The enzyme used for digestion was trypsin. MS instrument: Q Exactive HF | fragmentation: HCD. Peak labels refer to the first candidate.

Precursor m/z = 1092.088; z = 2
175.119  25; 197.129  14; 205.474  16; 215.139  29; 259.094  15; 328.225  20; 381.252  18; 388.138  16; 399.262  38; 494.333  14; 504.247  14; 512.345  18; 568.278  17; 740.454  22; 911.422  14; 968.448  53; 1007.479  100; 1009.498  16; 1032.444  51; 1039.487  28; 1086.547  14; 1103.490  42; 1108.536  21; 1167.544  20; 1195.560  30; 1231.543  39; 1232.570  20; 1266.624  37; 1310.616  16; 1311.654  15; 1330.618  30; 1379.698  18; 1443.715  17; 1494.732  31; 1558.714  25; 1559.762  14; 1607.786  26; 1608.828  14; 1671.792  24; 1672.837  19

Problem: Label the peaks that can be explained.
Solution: y1 (175.12), b2-H2O (197.13), b2 (215.14), b3 (328.23), b4-H2O (381.25), b4 (399.26), b5-H2O (494.33), b5 (512.35), b7 (740.45), y8-CH4SO (968.45), y8 (1032.44), y9-CH4SO (1039.49), y9 (1103.49), y10-CH4SO (1167.54), y10 (1231.54), y11 (1330.62), y12-CH4SO (1379.70), y12 (1443.72), y13-CH4SO (1494.73), y13 (1558.71), y14 (1671.79)

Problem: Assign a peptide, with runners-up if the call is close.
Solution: TLLAILDIVQAPM[Oxidation]SSYFER
Confidence in the match: 0.90

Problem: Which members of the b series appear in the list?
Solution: b2, b3, b4, b5 and b7.

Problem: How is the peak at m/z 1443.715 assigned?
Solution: That peak, m/z 1443.715, is y12: the last 12 residues (IVQAPMSSYFER), charge 1+.

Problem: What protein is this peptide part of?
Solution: Inositol 1,4,5-trisphosphate-gated calcium channel ITPR2 (ITPR2, Q14571), residues 888 to 906.